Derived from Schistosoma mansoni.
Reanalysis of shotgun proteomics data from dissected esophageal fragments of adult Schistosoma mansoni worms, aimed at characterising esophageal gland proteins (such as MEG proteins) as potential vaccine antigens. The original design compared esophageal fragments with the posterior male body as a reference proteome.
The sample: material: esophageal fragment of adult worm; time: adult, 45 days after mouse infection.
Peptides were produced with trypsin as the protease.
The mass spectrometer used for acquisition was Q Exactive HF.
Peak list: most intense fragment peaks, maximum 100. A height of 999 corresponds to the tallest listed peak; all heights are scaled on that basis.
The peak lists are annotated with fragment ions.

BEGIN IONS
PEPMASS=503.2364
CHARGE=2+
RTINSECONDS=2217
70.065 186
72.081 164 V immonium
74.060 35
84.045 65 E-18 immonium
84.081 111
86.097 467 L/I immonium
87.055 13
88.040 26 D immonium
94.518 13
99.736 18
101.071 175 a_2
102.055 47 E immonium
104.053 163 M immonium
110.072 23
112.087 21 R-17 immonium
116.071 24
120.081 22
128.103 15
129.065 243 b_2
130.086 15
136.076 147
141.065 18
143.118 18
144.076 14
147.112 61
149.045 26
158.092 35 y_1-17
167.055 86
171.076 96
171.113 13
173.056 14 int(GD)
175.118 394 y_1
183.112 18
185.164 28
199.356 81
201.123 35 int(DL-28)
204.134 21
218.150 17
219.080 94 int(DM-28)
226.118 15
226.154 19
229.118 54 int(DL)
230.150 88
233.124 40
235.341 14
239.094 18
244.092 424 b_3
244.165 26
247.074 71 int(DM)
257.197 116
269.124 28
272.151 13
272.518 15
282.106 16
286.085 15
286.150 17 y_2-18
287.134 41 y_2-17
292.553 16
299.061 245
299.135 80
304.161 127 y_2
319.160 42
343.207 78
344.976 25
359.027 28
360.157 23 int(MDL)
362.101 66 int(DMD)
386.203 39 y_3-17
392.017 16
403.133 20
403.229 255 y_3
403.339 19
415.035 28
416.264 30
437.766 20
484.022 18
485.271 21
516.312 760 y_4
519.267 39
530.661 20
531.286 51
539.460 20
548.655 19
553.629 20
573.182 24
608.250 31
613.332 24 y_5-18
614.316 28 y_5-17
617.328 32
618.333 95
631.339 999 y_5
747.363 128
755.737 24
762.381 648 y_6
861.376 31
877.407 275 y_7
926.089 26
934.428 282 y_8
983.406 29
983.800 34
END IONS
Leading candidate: AGDMDLVER
Confidence: very strong, 99%
Calculated monoisotopic mass: 1004.4597 Da | Precursor mass error: -1.4 ppm | Explained intensity: 68% | Cleavages seen: 8 of 8 | Protein match: Pentatricopeptide repeat-containing protein (A0A3Q0KQE9) | Position in protein: 98-106 | Residues whose order the peaks leave open: none